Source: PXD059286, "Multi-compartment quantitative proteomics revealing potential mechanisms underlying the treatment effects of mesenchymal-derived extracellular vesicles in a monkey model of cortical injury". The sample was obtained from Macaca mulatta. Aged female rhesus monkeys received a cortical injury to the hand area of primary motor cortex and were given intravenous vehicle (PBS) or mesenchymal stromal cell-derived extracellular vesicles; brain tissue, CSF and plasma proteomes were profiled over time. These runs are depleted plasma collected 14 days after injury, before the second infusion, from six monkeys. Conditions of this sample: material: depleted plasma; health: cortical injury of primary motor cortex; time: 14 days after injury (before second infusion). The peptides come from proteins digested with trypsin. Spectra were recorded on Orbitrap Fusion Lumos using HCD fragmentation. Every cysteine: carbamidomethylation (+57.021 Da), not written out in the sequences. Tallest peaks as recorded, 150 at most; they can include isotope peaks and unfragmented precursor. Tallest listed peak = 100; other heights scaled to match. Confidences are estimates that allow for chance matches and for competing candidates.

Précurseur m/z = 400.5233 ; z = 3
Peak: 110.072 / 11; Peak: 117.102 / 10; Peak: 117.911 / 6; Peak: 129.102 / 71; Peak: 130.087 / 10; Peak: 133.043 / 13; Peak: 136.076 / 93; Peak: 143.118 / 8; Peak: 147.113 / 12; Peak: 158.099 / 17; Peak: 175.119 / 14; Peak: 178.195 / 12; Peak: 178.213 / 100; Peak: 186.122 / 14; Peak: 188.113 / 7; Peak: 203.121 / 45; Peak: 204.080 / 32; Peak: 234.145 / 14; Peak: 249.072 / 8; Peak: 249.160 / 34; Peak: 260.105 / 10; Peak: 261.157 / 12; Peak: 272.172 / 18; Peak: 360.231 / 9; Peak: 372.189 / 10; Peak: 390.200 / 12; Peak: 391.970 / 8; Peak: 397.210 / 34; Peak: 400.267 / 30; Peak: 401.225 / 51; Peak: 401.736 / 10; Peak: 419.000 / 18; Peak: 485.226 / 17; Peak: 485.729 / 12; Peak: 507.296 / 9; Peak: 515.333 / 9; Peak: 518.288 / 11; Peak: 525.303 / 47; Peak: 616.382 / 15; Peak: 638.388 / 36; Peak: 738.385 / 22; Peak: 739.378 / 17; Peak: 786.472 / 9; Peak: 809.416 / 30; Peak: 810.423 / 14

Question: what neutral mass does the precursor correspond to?
With 1.00728 as the proton mass, (m/z − 1.00728) × 3 = 1198.548 Da.

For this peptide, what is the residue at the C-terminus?
Lysine, K.

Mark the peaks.
129.102 = y1-H2O, 130.087 = y1-NH3, 133.043 = immonium C(cam), 136.076 = immonium Y, 147.113 = y1, 186.122 = y2-H2O, 203.121 = a2, 261.157 = y3, 372.189 = y4-H2O, 390.200 = y4, 485.226 = y9++, 485.729 = y9++ isotope, 518.288 = y5, 738.385 = y7, 809.416 = y8, 810.423 = y8 isotope

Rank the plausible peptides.
  MVCAGYKEGGK (99%)